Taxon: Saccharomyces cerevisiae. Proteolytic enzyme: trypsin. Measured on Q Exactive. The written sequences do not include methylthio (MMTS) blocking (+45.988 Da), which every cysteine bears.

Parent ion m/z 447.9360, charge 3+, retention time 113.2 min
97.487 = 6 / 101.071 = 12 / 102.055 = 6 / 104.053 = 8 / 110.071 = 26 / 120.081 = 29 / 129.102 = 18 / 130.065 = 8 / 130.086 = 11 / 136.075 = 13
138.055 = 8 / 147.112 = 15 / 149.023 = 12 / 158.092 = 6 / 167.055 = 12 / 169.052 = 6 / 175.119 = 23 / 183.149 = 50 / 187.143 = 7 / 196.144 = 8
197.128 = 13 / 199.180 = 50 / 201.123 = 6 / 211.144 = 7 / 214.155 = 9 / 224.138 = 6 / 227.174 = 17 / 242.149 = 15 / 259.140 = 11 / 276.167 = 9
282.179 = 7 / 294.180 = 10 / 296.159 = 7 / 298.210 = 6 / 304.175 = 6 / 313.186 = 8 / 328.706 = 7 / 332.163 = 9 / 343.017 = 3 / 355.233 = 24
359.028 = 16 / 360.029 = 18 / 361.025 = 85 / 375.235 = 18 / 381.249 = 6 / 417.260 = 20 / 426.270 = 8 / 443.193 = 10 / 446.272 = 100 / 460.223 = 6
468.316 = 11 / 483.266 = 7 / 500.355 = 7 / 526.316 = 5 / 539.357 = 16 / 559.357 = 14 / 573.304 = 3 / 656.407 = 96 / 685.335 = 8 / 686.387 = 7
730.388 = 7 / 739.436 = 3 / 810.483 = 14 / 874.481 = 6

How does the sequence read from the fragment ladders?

The precursor sits at m/z 447.9360 with charge 3+, so the neutral mass is 1340.786 Da.

The y ladder begins at 19.018 (water plus a proton) and is read from the C-terminus:
y1 175.119: +156.101 = R
y2 276.167: +101.048 = T
y3 375.235: +99.068 = V
y4 446.272: +71.037 = A
y5 559.357: +113.085 = L/I
y6 656.407: +97.050 = P
y8 874.481: +218.074 = possibly A + M(+15.99), or M + S (order not shown)
From the last y ion up to MH+: 467.31 = residues left unassigned

b ladder (N-terminus first), start = proton (1.007):
b2 227.174: +226.167 = a gap consistent with L/I + L/I
b3 355.233: +128.059 = Q
b4 468.316: +113.083 = L/I
b5 539.357: +71.041 = A
b6 686.387: +147.030 = M(+15.99)

That gives <gap 226.167>QLAM[Oxidation]PLAVTR; these steps do not settle the rest. L is written for L/I.

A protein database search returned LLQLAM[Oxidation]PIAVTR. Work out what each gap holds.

226.167: LL, 226.168 by calculation
Whole peptide: calculated 1340.785 Da, measured 1340.786.

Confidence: 99%
Peak annotations: {"imm. Q": 101.071, "imm. M": 104.053, "y(1)-NH3": 158.092, "y(1)": 175.119, "int(PI-CO)": 183.149, "a(2)": 199.180, "int(VT)": 201.123, "int(PI)": 211.144, "int(LQ-CO)": 214.155, "b(2)": 227.174, "int(LQ)": 242.149, "y(2)-NH3": 259.140, "y(2)": 276.167, "int(PIA)": 282.179, "int(QLA)": 313.186, "y(6)^2": 328.706, "int(LAM[Oxidation])": 332.163, "b(3)": 355.233, "y(3)": 375.235, "int(PIAV)": 381.249, "int(LQLA)": 426.270, "y(4)": 446.272, "int(QLAM[Oxidation])": 460.223, "b(4)": 468.316, "b(5)": 539.357, "y(5)": 559.357, "y(6)": 656.407, "b(6)": 686.387, "y(8)-CH4SO": 810.483, "y(8)": 874.481}